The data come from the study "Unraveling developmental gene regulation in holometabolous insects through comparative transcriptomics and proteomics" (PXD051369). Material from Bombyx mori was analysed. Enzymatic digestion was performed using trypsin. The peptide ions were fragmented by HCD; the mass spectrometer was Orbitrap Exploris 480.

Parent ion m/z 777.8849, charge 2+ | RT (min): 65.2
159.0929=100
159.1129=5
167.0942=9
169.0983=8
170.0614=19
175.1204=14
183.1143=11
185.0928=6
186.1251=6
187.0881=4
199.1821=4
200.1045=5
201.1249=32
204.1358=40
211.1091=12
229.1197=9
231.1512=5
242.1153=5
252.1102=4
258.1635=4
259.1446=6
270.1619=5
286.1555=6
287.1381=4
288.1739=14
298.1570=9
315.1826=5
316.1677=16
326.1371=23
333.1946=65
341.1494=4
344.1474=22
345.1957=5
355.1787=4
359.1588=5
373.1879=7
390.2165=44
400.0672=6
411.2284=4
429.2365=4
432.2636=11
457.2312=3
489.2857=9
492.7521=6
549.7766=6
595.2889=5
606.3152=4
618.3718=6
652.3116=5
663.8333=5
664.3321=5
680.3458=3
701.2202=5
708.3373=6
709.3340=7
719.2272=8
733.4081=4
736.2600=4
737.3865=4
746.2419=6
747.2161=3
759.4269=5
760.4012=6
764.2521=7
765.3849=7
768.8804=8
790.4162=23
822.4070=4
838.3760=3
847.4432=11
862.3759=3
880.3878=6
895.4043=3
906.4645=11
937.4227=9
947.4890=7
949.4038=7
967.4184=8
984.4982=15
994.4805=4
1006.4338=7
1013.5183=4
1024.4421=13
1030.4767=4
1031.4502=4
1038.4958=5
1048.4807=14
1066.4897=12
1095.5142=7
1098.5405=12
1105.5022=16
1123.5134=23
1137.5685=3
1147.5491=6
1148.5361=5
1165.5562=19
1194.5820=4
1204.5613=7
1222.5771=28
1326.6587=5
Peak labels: [(159.0929, "imm(W)"), (186.1251, "y1-H2O"), (201.1249, "a2"), (204.1358, "y1"), (211.1091, "b2-H2O"), (229.1197, "b2"), (252.1102, "int. NH"), (258.1635, "int. VW-CO"), (286.1555, "int. VW"), (326.1371, "b3-H2O"), (344.1474, "b3"), (359.1588, "int. GDSV"), (373.1879, "y2-NH3"), (390.2165, "y2"), (429.2365, "a4"), (457.2312, "b4"), (489.2857, "y3"), (492.7521, "y8 2+"), (549.7766, "y9 2+"), (606.3152, "y10 2+"), (663.8333, "y11 2+"), (664.3321, "y11 2+ isotope"), (680.3458, "a6"), (708.3373, "b6"), (768.8804, "p-H2O 2+"), (790.4162, "y6"), (847.4432, "y7"), (862.3759, "b8-H2O"), (880.3878, "b8"), (949.4038, "b9-H2O"), (967.4184, "b9"), (984.4982, "y8"), (1038.4958, "a10"), (1048.4807, "b10-H2O"), (1066.4897, "b10"), (1098.5405, "y9"), (1137.5685, "a11"), (1147.5491, "b11-H2O"), (1148.5361, "b11-NH3"), (1165.5562, "b11"), (1326.6587, "y11")]
Proposed sequence: EVDINHGDSVVWK(cam) (75%)
Observed mass: 1553.755 Da